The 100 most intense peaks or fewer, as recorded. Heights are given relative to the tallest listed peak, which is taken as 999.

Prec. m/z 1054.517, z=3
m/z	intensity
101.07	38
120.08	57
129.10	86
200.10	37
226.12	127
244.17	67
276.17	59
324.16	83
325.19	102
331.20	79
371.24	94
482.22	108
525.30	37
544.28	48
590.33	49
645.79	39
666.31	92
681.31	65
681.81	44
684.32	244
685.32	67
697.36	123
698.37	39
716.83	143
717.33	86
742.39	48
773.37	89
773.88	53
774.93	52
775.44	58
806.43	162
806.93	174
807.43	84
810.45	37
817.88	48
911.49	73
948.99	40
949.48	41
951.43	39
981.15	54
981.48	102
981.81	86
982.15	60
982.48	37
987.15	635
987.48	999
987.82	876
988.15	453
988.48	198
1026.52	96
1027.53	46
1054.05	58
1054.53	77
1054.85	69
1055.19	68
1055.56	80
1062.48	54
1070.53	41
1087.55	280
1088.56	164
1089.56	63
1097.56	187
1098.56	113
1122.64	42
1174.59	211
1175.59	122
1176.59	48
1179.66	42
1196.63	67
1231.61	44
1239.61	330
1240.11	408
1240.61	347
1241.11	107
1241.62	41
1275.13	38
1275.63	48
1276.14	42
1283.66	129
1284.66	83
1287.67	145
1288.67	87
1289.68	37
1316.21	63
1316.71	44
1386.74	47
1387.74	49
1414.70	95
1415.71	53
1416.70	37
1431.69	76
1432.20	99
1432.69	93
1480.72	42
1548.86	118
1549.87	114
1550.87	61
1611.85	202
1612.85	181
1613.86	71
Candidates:
* TTPPESAPQNGPSPMAALMSVADTLGTAHSPK | 99%
Elemental formula: C134H217N37O47S2; Theoretical neutral mass: 3160.5169 Da; Share of listed intensity explained: 57%; Cleavages seen: 14 of 31; Source protein: Probable E3 ubiquitin-protein ligase IRF2BPL (IRF2BPL, Q9H1B7); Location: 610-641; Taxon: Homo sapiens; Measured neutral mass: 3160.529 Da; Residues whose order the peaks leave open: P4-S6, P8-L18, G26-H29, P31-K32
Interpreted peaks: 101.07 (immonium Q), 129.10 (y1-H2O), 226.12 (y4-NH3 2+), 244.17 (y2), 324.16 (int(PPE)), 331.20 (y3), 482.22 (int(PPESA)), 666.31 (b7-H2O), 684.32 (b7), 685.32 (b7 M+1), 697.36 (y7), 698.37 (y7 M+1), 810.45 (y8), 911.49 (y9), 987.15 (y30 3+), 987.48 (y30 3+ M+1), 987.82 (y30 3+ M+2), 988.15 (y30 3+ M+3), 1026.52 (y10), 1027.53 (y10 M+1), 1062.48 (b11-H2O), 1097.56 (y11), 1098.56 (y11 M+1), 1196.63 (y12), 1239.61 (y25 2+), 1240.11 (y25 2+ M+1), 1240.61 (y25 2+ M+2), 1241.11 (y25 2+ M+3), 1275.13 (y26 2+), 1275.63 (y26 2+ M+1), 1276.14 (y26 2+ M+2), 1283.66 (y13), 1284.66 (y13 M+1), 1414.70 (y14), 1415.71 (y14 M+1), 1431.69 (y29 2+), 1432.20 (y29 2+ M+1), 1432.69 (y29 2+ M+2)

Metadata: Species: Homo sapiens. Sample details: material: cells; strain: 143B.TK- and its rho0 derivative (mixed); method: SILAC labelling, Q Exactive; silac mix: rho0 cells versus parental 143B.TK- cells. The enzyme used for digestion was trypsin. These are HCD spectra.